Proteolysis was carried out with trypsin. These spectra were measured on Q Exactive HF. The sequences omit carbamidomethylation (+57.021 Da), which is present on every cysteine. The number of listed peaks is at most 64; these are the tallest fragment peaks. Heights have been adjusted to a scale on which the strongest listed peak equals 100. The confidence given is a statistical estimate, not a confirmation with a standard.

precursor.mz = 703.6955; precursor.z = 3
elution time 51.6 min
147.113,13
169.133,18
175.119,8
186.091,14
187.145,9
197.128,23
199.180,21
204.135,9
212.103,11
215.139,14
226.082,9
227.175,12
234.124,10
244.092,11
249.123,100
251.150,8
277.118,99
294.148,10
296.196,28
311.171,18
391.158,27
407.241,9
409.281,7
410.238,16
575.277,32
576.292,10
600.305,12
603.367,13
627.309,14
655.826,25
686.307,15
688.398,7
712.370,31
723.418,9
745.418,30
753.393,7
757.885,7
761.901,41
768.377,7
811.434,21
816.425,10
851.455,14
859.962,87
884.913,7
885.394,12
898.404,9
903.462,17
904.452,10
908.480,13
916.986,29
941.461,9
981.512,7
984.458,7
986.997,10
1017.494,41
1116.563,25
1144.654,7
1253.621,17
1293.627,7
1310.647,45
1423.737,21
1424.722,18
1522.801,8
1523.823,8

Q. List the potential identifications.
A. FENPVVIGHVNSLQGNQEK
Chance of being right: 99%

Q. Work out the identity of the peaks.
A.
mz,ion
147.11,y1
169.13,internal-PV-CO
197.13,internal-PV
212.10,internal-NP
226.08,internal-EN-H2O
244.09,internal-EN
249.12,a2
277.12,b2
296.20,internal-PVV
311.17,internal-NPV
391.16,b3
407.24,internal-VIGH
409.28,internal-PVVI
410.24,internal-NPVV
575.28,y5
627.31,y11(2+)
655.83,y12(2+)
686.31,y6-NH3
712.37,y13(2+)
753.39,y14-NH3(2+)
761.90,y14(2+)
811.43,y15(2+)
816.43,y7
851.46,y16-NH3(2+)
859.96,y16(2+)
903.46,y8
908.48,y17-NH3(2+)
916.99,y17(2+)
981.51,y18(2+)
1017.49,y9
1116.56,y10
1253.62,y11
1293.63,y12-NH3
1310.65,y12
1423.74,y13
1522.80,y14

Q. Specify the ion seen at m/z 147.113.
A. The ion y1 gives the peak at m/z 147.113; it corresponds to the last residue (K), charge 1+.

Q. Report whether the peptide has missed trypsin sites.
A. No missed sites.

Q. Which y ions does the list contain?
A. y1, y5, y7, y8, y9, y10, y11, y12, y13, y14, y15, y16, y17 and y18.

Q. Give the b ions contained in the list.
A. b2 and b3.